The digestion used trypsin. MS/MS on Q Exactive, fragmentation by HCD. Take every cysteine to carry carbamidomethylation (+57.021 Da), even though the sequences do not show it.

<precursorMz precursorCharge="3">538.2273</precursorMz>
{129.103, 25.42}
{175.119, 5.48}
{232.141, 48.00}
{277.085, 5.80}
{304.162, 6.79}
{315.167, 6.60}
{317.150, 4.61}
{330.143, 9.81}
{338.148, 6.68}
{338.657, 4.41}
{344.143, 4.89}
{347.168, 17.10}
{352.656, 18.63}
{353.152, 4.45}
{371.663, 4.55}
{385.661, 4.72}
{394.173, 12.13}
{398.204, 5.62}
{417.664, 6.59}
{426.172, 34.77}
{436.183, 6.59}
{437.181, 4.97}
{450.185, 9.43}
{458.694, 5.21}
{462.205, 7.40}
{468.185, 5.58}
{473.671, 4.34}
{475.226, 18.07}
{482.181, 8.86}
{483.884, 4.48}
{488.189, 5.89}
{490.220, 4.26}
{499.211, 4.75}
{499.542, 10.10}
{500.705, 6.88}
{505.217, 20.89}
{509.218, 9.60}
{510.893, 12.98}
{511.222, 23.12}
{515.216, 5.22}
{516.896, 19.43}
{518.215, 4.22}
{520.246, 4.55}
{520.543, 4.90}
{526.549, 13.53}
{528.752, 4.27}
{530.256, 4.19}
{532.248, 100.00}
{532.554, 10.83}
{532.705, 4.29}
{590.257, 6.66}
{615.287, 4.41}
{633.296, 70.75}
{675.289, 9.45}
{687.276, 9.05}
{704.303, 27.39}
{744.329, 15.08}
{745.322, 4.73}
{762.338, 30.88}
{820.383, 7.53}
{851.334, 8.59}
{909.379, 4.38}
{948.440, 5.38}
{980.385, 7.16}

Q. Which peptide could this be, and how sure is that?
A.
#1 KGEM[Oxidation]QNM[Oxidation]ETGQDGR, probability 0.99

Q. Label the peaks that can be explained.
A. {"y1": 175.119, "y2": 232.141, "int(EM[Oxidation])": 277.085, "b3": 315.167, "y6^2": 317.150, "y3-NH3": 330.143, "b6-NH3^2": 344.143, "y3": 347.168, "b6^2": 352.656, "b4-CH4SO": 398.204, "b7-NH3^2": 417.664, "b7^2": 426.172, "b4": 462.205, "y4": 475.226, "b8-NH3^2": 482.181, "y5-NH3": 515.216, "precursor-CH4SO^3": 516.896, "y5": 532.248, "precursor-NH3^3": 532.554, "b9-NH3^2": 532.705, "b5": 590.257, "y6-H2O": 615.287, "y6": 633.296, "b6-NH3": 687.276, "b6": 704.303, "y7-H2O": 744.329, "y7": 762.338, "b7": 851.334, "y8": 909.379, "b8": 980.385}